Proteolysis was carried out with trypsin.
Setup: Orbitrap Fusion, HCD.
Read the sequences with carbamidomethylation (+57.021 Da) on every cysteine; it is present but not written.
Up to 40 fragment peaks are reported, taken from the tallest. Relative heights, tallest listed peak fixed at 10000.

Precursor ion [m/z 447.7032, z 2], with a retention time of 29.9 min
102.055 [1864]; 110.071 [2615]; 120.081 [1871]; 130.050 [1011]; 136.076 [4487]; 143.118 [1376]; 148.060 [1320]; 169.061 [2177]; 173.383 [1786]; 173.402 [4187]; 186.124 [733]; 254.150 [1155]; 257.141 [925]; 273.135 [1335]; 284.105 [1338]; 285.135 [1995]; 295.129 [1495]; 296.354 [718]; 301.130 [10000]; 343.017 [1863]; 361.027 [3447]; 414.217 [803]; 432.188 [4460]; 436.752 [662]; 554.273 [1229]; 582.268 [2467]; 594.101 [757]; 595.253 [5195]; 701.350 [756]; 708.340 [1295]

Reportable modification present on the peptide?
The answer is no.

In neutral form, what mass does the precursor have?
Computed: 893.392 Da. Method: (m/z − 1.00728) × 2.

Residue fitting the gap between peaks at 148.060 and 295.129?
Delta = 147.069; match: phenylalanine (F) (residue mass 147.068).

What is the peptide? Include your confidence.
EGLYHFE [0.99]

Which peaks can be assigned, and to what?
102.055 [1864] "a1"; 110.071 [2615] "immonium H"; 120.081 [1871] "immonium F"; 130.050 [1011] "y1-H2O"; 136.076 [4487] "immonium Y"; 143.118 [1376] "?"; 148.060 [1320] "y1"; 169.061 [2177] "b2-H2O"; 173.383 [1786] "?"; 173.402 [4187] "?"; 186.124 [733] "?"; 254.150 [1155] "?"; 257.141 [925] "HF-CO internal"; 273.135 [1335] "YH-CO internal"; 284.105 [1338] "?"; 285.135 [1995] "HF internal"; 295.129 [1495] "y2"; 296.354 [718] "?"; 301.130 [10000] "YH internal"; 343.017 [1863] "?"; 361.027 [3447] "?"; 414.217 [803] "LYH internal"; 432.188 [4460] "y3"; 436.752 [662] "?"; 554.273 [1229] "?"; 582.268 [2467] "b5-H2O"; 594.101 [757] "?"; 595.253 [5195] "y4"; 701.350 [756] "?"; 708.340 [1295] "y5"

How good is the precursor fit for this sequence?
The calculated value is m/z 447.7032, and the resulting error is -0.1 ppm.

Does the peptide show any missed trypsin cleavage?
None.

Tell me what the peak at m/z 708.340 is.
m/z: 708.340 | Ion: y5 | Description: the last 5 residues (LYHFE), charge 1+

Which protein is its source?
Hydroxyacylglutathione hydrolase (gloB2, A0A0D8FVA7), residues 335 to 341.